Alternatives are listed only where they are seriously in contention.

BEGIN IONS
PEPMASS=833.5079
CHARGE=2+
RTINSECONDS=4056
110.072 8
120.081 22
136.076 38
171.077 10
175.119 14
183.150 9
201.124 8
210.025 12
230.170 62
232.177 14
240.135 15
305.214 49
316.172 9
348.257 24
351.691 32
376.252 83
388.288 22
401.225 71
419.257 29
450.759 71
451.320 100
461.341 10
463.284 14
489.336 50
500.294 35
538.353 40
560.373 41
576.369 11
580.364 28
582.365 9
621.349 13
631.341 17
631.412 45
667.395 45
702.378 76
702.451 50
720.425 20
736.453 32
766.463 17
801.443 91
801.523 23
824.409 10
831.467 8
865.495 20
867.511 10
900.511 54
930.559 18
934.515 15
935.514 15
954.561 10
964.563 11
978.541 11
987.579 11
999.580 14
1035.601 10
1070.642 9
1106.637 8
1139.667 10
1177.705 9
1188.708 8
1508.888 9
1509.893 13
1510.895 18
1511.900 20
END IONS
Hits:
1) (tmtpro)-AIAAAVEGVEK(tmtpro) (0.95)
2) (tmtpro)-ALAAAVEGVEK(tmtpro) (0.05)
Leucine and isoleucine cannot be told apart here.
Modifications: a TMTpro tag on the N-terminus and a TMTpro tag on K11; Calculated monoisotopic mass: 1664.9958 Da; Precursor error: +3.3 ppm; Neutral mass: 1665.001 Da; Residues the ladder does not order: none
Annotation, assuming the first: 305.214: intact tag, 348.257: a1, 376.252: b1, 451.320: y1, 461.341: a2, 489.336: b2, 560.373: b3, 580.364: y2, 631.412: b4, 702.451: b5, 736.453: y4, 801.523: b6, 865.495: y5, 930.559: b7, 964.563: y6, 987.579: b8, 1035.601: y7, 1106.637: y8

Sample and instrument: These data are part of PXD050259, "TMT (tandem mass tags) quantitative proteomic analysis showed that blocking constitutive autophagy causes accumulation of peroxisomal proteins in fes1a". The sample originates from Arabidopsis thaliana. Conditions of this sample: material: seedlings; medium: MS solid medium. Digest: trypsin. Acquisition: HCD on Q Exactive HF.